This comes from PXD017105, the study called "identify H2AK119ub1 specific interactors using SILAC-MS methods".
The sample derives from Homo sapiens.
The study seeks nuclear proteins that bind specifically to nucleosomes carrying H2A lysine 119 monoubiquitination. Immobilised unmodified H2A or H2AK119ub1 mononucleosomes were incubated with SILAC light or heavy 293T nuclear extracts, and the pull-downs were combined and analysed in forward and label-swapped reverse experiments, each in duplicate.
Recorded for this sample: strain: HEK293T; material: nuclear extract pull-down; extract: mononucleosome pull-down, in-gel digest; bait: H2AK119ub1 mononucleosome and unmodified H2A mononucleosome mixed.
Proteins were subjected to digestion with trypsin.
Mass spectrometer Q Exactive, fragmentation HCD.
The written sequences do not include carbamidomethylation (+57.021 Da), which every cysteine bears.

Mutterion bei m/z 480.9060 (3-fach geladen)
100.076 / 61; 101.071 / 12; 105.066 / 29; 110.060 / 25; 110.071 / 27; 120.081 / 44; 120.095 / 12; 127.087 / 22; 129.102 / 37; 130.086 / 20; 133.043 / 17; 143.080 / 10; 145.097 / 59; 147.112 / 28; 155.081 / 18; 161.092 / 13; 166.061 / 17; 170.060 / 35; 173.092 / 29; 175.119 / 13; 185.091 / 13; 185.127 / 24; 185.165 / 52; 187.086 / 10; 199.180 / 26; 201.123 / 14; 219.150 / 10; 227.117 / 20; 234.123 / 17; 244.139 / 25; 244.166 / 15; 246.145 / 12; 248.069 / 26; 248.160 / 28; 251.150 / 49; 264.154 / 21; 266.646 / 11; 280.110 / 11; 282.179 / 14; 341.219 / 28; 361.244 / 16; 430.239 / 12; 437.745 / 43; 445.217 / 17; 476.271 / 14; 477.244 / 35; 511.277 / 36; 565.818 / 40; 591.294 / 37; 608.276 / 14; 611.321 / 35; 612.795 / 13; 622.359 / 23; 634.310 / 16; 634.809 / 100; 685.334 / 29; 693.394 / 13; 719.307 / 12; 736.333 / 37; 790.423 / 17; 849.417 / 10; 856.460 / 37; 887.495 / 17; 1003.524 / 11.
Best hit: ATSCFPR(+10)PMTPR(+10)
Conf.: near certain, 99%
Other contenders: none
Modified residues: a heavy SILAC label on R7 and a heavy SILAC label on R12 | Chemical formula: C48[13C]12H97N11[15N]8O17S2 | Calculated monoisotopic mass: 1439.6917 Da | Explained intensity: 30% | Bond coverage: 8 of 11 | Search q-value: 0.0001 | Protein: Nuclear mitotic apparatus protein 1 (NUMA1, Q14980) | Position in protein: 2006-2017 | Residues the ladder does not order: P6-R7, P8-T10
Ions assigned:
634.809  y10^2
145.097  a2
120.081  imm. F
437.745  y7^2
591.294  y9^2
511.277  y8^2
611.321  y5
173.092  b2
685.334  y11^2
185.127  y1
155.081  b2-H2O
133.043  imm. C(cam)
282.179  y2